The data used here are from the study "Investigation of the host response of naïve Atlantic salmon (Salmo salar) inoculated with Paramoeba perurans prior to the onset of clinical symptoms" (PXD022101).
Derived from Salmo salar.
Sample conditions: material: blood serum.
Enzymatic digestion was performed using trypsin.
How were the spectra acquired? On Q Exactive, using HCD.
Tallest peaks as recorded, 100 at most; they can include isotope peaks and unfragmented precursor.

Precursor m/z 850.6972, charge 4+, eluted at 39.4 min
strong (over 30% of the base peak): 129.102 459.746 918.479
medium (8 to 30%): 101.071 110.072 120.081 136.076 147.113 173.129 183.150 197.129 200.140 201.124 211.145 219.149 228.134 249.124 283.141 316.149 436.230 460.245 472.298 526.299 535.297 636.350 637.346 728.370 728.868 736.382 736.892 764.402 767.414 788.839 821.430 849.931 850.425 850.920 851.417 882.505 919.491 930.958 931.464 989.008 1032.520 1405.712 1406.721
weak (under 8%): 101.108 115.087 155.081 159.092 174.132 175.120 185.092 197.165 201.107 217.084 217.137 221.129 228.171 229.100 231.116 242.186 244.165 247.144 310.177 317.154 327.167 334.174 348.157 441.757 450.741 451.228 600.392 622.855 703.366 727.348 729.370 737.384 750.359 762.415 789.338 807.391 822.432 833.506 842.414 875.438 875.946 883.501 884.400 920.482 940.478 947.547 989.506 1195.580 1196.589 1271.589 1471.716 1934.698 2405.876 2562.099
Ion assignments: 175.120 [y1 +R] | 436.230 [y3 +NF] | 535.297 [y4 +V] | 636.350 [y5 +T] | 764.402 [y6 +Q] | 821.430 [y7 +G] | 918.479 [y8 +P] | 459.746 [y8++] | 1032.520 [y9 +N] | 1195.580 [y10 +Y] | 1405.712 [y12 +PI] | 703.366 [y12++] | 767.414 [y13++ +K] | 875.438 [y15++ +TD] | 989.008 [y17++ +VQ] | 228.171 [b2 +KV] | 472.298 [b4 +MI] | 600.392 [b5 +K] | 947.547 [b8 +PYS] | 450.741 [y8-H2O++] | 451.228 [y8-NH3++] | 930.958 [y16-NH3++] | 211.145 [b2-NH3] | 228.134 [b4-NH3++] | 1406.721 [b12-NH3] | 101.108 [a1] | 283.141 [internal PGQ] | 348.157 [internal PYS] | 101.071 [imm(Q)] | 120.081 [imm(F)] | 136.076 [imm(Y)] | 460.245 [y8++ iso1] | 822.432 [y7 iso1] | 875.946 [y15++ iso1] | 931.464 [y16-NH3++ iso1] | 989.506 [y17++ iso1] | 1196.589 [y10 iso1]
Best hit: KVMIKPYSPMTFVQTDKPIYNPGQTVNFR 99%
Modified residues: none; Theoretical neutral mass: 3398.7519 Da; Share of listed intensity explained: 40%; Backbone bonds with an ion: 17 of 28; Order not shown by the fragments: K1-V2, M3-I4, P6-S8, P9-F12, V13-Q14, T15-D16, P18-I19, N27-F28